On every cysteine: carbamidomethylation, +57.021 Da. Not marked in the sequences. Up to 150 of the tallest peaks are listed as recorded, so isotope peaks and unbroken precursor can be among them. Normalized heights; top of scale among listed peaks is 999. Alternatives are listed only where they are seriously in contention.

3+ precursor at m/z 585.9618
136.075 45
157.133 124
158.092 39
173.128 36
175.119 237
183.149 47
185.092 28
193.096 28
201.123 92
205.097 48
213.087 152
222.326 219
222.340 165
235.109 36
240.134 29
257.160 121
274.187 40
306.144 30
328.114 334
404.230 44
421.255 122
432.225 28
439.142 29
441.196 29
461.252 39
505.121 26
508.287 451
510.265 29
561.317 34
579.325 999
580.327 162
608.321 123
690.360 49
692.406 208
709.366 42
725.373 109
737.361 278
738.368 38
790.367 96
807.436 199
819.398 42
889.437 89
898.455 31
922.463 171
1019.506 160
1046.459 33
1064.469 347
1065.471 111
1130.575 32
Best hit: KAGFGFEPDDIASFVR (99%)
Mods: none
Chemical formula: C81H118N20O24
Precursor mass error: +0.4 ppm
Bond coverage: 13 of 15
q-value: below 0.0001
Taxon: Cajanus cajan
Observed mass: 1754.864 Da
Residues the ladder does not order: K1-G3
Marked peaks:
* 175.12 = y1 +R
* 274.19 = y2 +V
* 421.26 = y3 +F
* 508.29 = y4 +S
* 579.33 = y5 +A
* 692.41 = y6 +I
* 807.44 = y7 +D
* 922.46 = y8 +D
* 1019.51 = y9 +P
* 510.27 = y9(2+)
* 257.16 = b3 +KAG
* 404.23 = b4 +F
* 461.25 = b5 +G
* 608.32 = b6 +F
* 737.36 = b7 +E
* 1064.47 = b10 +PDD
* 158.09 = y1-NH3
* 561.32 = y5-H2O
* 240.13 = b3-NH3
* 1046.46 = b10-H2O
* 580.33 = a6
* 709.37 = a7
* 185.09 = internal-PD-CO
* 205.10 = internal-GF
* 213.09 = internal-PD
* 235.11 = internal-SF
* 306.14 = internal-ASF
* 328.11 = internal-PDD
* 441.20 = internal-PDDI
* 738.37 = b7 M+1
* 1065.47 = b10 M+1

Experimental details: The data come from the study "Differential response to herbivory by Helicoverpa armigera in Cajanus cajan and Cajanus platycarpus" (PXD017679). The analysed material came from Cajanus cajan. Conditions of this sample: material: leaf. Proteolysis: trypsin. Note that the instrument was Q Exactive HF.